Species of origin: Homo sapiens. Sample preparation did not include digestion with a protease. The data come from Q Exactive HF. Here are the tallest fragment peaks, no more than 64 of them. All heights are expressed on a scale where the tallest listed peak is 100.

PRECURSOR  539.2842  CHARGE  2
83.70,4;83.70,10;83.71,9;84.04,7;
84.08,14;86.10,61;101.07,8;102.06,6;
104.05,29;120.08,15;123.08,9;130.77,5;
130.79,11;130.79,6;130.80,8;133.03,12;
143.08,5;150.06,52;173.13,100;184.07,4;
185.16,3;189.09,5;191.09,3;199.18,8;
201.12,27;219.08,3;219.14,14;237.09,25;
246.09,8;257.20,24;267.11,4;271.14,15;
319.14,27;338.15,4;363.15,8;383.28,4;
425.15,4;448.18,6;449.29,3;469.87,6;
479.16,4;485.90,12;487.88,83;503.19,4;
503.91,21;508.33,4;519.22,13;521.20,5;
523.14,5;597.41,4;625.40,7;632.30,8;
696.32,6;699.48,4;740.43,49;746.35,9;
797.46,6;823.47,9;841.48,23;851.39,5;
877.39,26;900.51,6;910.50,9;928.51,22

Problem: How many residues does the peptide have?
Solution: Peptide length = 9 residues.

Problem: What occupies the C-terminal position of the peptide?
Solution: M, that is, methionine.

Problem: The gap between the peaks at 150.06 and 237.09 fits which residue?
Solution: Gap: 87.03 | Match: serine (S) | Residue mass: 87.03

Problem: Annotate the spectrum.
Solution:
m/z 150.06: y_1 +M
m/z 237.09: y_2 +S
m/z 851.39: y_7
m/z 383.28: b_3 +ILR
m/z 625.40: b_5 +EL
m/z 740.43: b_6 +D
m/z 841.48: b_7 +T
m/z 928.51: b_8 +S
m/z 219.08: y_2-H2O
m/z 823.47: b_7-H2O
m/z 910.50: b_8-H2O
m/z 199.18: a_2
m/z 597.41: a_5
m/z 900.51: a_8
m/z 84.04: Imm-E-H2O
m/z 86.10: Imm-L/I
m/z 102.06: Imm-E
m/z 104.05: Imm-M

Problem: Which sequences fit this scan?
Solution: ILRELDTSM, 0.99